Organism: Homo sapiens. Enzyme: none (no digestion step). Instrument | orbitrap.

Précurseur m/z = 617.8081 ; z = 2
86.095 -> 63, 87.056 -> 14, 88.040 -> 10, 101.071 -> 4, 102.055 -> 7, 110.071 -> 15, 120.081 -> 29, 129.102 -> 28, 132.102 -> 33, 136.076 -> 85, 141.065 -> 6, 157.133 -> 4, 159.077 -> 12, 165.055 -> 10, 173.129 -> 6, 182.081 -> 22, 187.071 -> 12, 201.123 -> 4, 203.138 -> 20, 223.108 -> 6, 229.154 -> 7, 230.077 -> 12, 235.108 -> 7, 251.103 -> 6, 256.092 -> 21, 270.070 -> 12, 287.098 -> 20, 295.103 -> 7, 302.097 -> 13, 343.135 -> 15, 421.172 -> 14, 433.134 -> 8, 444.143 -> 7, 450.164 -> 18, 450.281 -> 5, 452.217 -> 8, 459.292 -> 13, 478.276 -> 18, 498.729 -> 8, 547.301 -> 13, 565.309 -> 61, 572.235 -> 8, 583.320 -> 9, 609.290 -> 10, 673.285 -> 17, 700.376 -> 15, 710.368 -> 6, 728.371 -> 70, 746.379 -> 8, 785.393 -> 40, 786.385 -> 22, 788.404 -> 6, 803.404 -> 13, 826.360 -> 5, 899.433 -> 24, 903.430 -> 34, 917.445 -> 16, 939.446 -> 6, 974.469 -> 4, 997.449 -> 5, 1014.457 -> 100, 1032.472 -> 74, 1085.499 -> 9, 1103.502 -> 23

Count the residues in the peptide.
11 residues in total.

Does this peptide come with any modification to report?
No reportable modification.

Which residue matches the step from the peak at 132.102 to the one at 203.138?
The separation is 71.036, consistent with alanine (A) at residue mass 71.037.

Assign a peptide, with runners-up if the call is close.
1. EPRISYGNDAL	0.99

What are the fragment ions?
mz,ion
1014.457,b_9-18
136.076,immonium Y
1032.472,b_9
728.371,b_6-18
86.095,immonium L/I
565.309,b_5-18
785.393,b_7-18
132.102,y_1
899.433,b_8-18
1103.502,b_10
786.385,b_7-17
203.138,y_2
287.098,int. GND
478.276,b_4-18
450.164,int. YGND
917.445,b_8
87.056,immonium N
803.404,b_7
187.071,int. DA
230.077,int. ND
159.077,int. DA-28
88.040,immonium D
609.290,parent-17^2
1085.499,b_10-18
583.320,b_5
746.379,b_6
102.055,a_1
223.108,int. SY-28
251.103,int. SY
173.129,int. IS-28
201.123,int. IS

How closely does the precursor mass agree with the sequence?
The theoretical value, m/z 617.8068, yields a relative error of +2.2 ppm.